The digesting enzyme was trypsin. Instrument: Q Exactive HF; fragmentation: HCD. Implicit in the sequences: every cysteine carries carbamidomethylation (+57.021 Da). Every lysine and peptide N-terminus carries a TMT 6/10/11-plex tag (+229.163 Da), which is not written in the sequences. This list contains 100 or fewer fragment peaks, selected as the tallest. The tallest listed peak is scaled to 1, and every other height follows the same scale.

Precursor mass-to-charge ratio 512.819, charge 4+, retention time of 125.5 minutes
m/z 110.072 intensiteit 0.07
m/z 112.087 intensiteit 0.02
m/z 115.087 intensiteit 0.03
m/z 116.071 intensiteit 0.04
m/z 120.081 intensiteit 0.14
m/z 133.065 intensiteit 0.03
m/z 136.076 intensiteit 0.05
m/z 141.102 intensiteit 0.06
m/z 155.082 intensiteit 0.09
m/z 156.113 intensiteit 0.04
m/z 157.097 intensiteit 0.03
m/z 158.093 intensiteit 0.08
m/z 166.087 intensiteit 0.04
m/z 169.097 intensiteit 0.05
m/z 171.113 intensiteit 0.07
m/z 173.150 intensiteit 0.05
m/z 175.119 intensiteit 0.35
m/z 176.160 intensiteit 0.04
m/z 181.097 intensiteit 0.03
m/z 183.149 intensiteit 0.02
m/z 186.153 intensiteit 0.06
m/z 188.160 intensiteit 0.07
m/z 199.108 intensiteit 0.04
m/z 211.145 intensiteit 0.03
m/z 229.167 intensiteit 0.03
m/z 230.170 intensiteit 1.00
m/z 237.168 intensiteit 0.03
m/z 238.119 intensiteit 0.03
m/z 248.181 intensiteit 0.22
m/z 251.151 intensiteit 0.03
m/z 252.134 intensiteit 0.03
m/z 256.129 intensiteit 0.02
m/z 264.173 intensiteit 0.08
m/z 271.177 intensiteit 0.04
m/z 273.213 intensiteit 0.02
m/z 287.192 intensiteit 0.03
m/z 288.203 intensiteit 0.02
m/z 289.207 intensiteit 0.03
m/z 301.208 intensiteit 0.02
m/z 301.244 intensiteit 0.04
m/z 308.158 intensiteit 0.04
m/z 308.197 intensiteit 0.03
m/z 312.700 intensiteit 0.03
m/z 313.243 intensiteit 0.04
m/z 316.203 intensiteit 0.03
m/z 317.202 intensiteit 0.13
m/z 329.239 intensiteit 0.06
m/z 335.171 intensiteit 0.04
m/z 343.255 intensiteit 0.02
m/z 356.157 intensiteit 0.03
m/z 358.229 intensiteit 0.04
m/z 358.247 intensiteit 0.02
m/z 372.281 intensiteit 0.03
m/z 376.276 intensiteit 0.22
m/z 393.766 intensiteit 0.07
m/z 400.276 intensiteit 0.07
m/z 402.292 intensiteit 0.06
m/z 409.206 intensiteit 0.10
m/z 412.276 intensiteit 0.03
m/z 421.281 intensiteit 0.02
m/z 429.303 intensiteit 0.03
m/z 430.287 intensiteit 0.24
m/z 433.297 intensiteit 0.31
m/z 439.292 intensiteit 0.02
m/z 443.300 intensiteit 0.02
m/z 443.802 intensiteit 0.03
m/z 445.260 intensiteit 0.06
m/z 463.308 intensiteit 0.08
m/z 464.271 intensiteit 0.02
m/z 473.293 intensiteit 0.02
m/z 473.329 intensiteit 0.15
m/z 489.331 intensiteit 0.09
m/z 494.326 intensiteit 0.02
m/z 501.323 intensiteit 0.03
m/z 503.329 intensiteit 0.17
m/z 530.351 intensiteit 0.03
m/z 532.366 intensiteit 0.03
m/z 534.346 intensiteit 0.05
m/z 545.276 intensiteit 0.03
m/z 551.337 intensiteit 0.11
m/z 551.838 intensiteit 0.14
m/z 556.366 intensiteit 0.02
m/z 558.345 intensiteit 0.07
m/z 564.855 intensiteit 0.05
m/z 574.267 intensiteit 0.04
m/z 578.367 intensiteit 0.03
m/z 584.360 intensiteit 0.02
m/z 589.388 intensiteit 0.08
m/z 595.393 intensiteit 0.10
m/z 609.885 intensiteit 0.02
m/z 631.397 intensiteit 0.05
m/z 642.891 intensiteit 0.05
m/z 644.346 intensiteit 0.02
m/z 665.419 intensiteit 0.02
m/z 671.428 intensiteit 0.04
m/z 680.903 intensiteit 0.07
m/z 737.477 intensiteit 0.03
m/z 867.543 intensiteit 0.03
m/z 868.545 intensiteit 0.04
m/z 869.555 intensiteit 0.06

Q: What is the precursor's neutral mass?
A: A neutral mass of 2047.247 Da follows from (m/z − 1.00728) × 4.

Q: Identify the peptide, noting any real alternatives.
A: GLTFKPGSNVGVGK
Confidence: very high, 99%
Other contenders: -

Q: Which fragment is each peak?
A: Imm-F (120.081); cleaved tag (230.170); b1 (287.192); PGSN internal (356.157); a2 (372.281); y1 (376.276); b2 (400.276); y2 (433.297); a3 (473.329); b5-H2O 2+ (494.326); b3 (501.323); b5 2+ (503.329); y3 (532.366); y4 (589.388); y5-NH3 (671.428); b9 2+ (680.903)